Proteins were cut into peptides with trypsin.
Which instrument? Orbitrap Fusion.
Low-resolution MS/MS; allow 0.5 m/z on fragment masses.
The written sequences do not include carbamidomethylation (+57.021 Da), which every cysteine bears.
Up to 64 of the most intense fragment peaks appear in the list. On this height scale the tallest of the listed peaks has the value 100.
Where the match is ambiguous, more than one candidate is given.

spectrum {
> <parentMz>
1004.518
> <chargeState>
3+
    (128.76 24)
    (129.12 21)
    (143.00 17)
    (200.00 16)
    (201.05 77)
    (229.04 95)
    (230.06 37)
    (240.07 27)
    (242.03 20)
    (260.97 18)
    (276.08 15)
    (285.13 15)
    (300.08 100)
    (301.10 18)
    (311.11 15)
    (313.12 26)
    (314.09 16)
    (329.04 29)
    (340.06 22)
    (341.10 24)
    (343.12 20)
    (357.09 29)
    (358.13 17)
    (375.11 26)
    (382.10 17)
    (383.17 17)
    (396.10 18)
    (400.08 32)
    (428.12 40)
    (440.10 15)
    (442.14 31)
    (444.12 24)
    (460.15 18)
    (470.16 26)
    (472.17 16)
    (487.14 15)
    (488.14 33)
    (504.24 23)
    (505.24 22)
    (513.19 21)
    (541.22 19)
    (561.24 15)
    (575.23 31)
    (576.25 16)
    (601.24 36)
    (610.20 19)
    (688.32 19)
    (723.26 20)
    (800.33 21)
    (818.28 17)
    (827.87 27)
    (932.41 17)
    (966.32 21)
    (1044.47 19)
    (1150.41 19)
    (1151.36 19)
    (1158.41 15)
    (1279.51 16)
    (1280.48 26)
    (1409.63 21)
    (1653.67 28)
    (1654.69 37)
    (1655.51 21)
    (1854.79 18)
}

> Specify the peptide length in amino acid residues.
Length: 28 residues.

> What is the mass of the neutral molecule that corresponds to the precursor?
3010.532 Da, obtained as 3 × (m/z − 1.00728).

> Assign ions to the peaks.
- 375.11: y3 +KDI
- 504.24: y4 +E
- 575.23: y5 +A
- 688.32: y6 +L
- 1044.47: y9 +INE
- 1409.63: y12 +DHL
- 1653.67: y14 +PF
- 827.87: y14²⁺
- 229.04: b2 +VE
- 300.08: b3 +A
- 428.12: b5 +AG
- 541.22: b6 +I
- 1158.41: b12
- 1854.79: b18
- 357.09: y3-H2O
- 487.14: y4-NH3
- 800.33: y7-NH3
- 201.05: a2
- 343.12: a4
- 513.19: a6

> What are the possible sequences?
#1 VEAAGIQTGAFLAEPFDHLINELAEKDI 99%

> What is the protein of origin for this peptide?
Allophycocyanin, beta subunit (Tery_3835, Q10XZ6), residues 142 to 169.